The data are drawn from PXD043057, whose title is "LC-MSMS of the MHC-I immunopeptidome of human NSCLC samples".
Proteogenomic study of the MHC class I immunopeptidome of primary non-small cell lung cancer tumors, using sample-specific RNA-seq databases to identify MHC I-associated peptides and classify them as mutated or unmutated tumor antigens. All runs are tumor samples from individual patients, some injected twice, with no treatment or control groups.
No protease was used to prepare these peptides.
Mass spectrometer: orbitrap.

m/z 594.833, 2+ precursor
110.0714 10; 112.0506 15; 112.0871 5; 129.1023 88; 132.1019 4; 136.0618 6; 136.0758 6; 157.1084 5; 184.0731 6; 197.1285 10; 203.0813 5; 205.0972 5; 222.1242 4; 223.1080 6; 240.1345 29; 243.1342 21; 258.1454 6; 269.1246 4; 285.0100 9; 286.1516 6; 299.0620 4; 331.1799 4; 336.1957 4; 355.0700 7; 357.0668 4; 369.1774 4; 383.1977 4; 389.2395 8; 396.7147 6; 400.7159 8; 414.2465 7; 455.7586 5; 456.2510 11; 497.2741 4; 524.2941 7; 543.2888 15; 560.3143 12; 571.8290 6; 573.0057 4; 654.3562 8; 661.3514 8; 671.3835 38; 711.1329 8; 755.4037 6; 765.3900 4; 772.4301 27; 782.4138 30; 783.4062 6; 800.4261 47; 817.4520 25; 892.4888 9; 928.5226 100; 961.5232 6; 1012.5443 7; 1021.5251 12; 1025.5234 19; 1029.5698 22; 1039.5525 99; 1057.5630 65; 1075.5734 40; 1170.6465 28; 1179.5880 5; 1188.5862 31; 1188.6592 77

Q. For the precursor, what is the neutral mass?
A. A neutral mass of 1187.651 Da follows from (m/z − 1.00728) × 2.

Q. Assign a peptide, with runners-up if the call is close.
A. REKEKEKEL (99%)

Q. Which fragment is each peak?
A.
ion	m/z
imm(R-NH3)	112.0871
y_1	132.1019
internal-EK-H2O	240.1345
y_2-H2O	243.1342
internal-EK	258.1454
b_2-NH3	269.1246
b_2	286.1516
b_5²⁺	336.1957
y_3	389.2395
b_6²⁺	400.7159
b_3	414.2465
b_7-H2O²⁺	455.7586
b_7-NH3²⁺	456.2510
b_4	543.2888
b_5-NH3	654.3562
b_5	671.3835
a_6	772.4301
b_6-H2O	782.4138
b_6-NH3	783.4062
b_6	800.4261
b_7	928.5226
a_8	1029.5698
b_8-H2O	1039.5525
b_8	1057.5630
precursor	1188.6592